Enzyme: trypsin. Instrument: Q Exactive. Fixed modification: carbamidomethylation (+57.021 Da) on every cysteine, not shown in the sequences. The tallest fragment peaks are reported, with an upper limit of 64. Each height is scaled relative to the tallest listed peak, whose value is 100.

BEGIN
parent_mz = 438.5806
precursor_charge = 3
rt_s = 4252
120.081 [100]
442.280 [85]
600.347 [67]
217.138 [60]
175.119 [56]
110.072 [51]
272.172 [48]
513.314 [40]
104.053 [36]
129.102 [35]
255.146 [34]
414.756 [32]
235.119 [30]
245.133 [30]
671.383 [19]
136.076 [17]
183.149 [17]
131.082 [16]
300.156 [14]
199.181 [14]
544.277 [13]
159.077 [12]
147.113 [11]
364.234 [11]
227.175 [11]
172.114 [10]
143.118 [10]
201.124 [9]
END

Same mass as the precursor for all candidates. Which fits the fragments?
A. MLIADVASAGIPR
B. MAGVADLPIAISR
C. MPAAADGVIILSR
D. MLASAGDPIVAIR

A, MLIADVASAGIPR. The number of matched b and y ions is 8 for A, 1 for B, 1 for C and 2 for D.

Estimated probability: 99%
Annotated peaks: imm(M) (104.05); int. AS-CO (131.08); int. AS (159.08); y(1) (175.12); int. LI-CO (199.18); a(2) (217.14); int. LI (227.18); b(2) (245.13); y(2)-NH3 (255.15); y(2) (272.17); int. IAD (300.16); y(4) (442.28); y(5) (513.31); b(5) (544.28); y(6) (600.35); y(7) (671.38)